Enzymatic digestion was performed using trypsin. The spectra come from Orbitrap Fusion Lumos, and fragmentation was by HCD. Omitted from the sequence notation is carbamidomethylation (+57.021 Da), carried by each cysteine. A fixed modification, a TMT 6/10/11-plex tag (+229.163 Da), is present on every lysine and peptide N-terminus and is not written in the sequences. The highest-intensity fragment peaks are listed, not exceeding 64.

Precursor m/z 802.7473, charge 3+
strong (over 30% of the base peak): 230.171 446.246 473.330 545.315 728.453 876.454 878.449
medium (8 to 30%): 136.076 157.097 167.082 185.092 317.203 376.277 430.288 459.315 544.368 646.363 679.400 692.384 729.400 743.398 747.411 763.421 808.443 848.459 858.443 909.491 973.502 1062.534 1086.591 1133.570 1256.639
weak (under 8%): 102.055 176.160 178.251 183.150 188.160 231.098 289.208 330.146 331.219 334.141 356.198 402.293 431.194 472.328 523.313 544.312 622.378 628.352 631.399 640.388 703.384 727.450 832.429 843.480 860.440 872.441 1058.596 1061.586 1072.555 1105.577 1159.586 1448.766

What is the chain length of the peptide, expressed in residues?
17 residues.

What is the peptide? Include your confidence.
TDVTTEPLPSYTEGYM[Oxidation]K
Reliability: secure, 99%

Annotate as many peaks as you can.
  102.06 E immonium
  136.08 Y immonium
  230.17 intact tag
  331.22 b1
  376.28 y1
  446.25 b2
  459.32 y2-CH4SO
  523.31 y2
  545.32 b3
  622.38 y3-CH4SO
  628.35 b4-H2O
  646.36 b4
  679.40 y4-CH4SO
  729.40 b5-H2O
  743.40 y4
  747.41 b5
  808.44 y5-CH4SO
  848.46 a6
  858.44 b6-H2O
  872.44 y5
  876.45 b6
  909.49 y6-CH4SO
  973.50 b7
  1058.60 a8
  1072.56 y7-CH4SO
  1086.59 b8
  1159.59 y8-CH4SO
  1256.64 y9-CH4SO

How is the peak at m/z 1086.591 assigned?
The peak at m/z 1086.591 comes from b8, that is, the first 8 residues (TDVTTEPL), charge 1+.

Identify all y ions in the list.
y1, y2, y4 and y5.

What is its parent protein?
4Fe-4S ferredoxin iron-sulfur binding domain protein (Dhaf_4620, B8FXM0), residues 214 to 230.